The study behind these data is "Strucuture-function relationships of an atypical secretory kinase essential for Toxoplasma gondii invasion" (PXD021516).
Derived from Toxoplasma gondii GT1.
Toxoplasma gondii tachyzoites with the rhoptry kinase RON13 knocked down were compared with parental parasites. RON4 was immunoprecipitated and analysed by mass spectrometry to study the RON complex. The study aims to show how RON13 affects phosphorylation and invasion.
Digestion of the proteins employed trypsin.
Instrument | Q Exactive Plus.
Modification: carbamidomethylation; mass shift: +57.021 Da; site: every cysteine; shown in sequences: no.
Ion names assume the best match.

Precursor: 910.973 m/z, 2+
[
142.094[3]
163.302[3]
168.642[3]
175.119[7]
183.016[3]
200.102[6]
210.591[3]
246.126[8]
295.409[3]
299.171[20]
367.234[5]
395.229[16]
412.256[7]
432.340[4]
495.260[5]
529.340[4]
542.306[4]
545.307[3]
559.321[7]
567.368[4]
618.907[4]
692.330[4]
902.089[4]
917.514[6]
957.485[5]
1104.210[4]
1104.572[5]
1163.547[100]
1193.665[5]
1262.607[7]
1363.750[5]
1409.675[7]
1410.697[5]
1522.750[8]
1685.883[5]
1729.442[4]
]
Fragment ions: 175.119 y1 +R | 692.330 y5 | 1163.547 y9 | 1262.607 y10 +V | 1409.675 y11 +F | 1522.750 y12 +L | 200.102 b2 +QA | 299.171 b3 +V | 412.256 b4 +L | 559.321 b5 +F | 395.229 b4-NH3
Putative peptide: QAVLFVPWTSPEYQR
Reliability: 0.99
Explained intensity: 64% | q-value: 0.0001 | Organism: Toxoplasma gondii | Precursor neutral mass: 1819.931 Da | Order taken from the database: Q1-A2, P7-S10, P11-Q14